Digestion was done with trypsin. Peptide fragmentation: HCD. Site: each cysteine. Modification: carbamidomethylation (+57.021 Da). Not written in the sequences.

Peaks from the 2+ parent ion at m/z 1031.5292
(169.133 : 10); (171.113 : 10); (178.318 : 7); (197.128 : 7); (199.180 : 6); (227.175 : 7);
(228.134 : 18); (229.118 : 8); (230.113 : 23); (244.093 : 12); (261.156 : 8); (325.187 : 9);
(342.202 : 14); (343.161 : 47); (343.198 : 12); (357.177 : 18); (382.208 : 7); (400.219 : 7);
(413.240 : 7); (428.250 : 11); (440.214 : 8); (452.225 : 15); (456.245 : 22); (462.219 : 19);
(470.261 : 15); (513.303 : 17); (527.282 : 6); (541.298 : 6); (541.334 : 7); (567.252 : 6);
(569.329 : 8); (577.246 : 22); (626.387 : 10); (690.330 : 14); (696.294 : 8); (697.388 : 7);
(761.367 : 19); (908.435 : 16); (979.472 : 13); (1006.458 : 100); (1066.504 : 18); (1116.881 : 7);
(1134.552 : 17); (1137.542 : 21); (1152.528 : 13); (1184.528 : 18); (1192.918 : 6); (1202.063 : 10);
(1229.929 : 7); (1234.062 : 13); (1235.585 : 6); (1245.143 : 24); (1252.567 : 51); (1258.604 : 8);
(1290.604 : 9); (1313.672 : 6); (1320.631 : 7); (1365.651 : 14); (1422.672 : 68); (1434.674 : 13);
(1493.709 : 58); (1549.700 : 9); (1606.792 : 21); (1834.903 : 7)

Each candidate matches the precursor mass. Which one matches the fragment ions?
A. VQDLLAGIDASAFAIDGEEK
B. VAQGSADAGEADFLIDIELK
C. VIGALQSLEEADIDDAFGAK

A. b and y ions matched: 19 for A, 1 for B and 0 for C.

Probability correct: 90%
Interpreted peaks: GI internal = 171.113; LL-CO internal = 199.180; LL internal = 227.175; b2 = 228.134; DL internal = 229.118; ASA internal = 230.113; QD internal = 244.093; DLL internal = 342.202; b3 = 343.161; QDL internal = 357.177; DLLA internal = 413.240; a4 = 428.250; b4 = 456.245; y4 = 462.219; QDLL internal = 470.261; a5 = 541.334; b5 = 569.329; y5 = 577.246; y6 = 690.330; b7 = 697.388; y7 = 761.367; y8 = 908.435; y9 = 979.472; y10 = 1066.504; y11 = 1137.542; y12 = 1252.567; y13 = 1365.651; y14 = 1422.672; y15 = 1493.709; y16 = 1606.792; y18 = 1834.903